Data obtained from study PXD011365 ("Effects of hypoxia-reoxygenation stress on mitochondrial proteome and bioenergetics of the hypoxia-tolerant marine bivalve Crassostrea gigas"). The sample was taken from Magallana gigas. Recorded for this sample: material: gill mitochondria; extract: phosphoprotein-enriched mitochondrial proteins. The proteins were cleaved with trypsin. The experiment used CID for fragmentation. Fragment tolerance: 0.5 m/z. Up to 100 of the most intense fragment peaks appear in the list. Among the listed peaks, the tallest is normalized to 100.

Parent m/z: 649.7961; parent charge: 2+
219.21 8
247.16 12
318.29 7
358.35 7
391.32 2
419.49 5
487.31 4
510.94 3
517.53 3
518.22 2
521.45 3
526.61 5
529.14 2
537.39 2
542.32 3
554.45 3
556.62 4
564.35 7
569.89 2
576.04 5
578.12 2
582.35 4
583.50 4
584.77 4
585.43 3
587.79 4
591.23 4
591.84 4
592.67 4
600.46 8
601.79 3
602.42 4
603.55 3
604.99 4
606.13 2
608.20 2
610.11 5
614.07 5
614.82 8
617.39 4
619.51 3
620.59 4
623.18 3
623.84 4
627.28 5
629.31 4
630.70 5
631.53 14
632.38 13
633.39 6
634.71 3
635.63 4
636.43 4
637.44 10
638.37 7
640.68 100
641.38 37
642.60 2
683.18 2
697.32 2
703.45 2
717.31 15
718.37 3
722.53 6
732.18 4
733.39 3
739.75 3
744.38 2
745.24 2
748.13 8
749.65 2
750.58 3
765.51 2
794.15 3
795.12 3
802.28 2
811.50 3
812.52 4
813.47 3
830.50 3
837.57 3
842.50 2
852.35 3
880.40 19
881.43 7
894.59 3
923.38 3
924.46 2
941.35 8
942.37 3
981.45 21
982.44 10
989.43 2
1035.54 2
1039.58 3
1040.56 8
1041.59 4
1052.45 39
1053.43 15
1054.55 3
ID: VFATYDDEPNK (prob. 99%)
Mods: none
Formula: C58H83N13O21
Precursor error: -3.8 ppm
Measured neutral mass: 1297.578 Da
Stretches of unproven order: V1-F2, P9-K11
Peak identities:
- a2, 219.21
- b2, 247.16
- b3, 318.29
- y4, 487.31
- b5-H2O, 564.35
- b5, 582.35
- precursor-H2O^2, 640.68
- b6, 697.32
- y6, 717.31
- y6+i, 718.37
- y7, 880.40
- y7+i, 881.43
- b8-H2O, 923.38
- b8-H2O+i, 924.46
- b8, 941.35
- b8+i, 942.37
- y8, 981.45
- y8+i, 982.44
- y9, 1052.45
- y9+i, 1053.43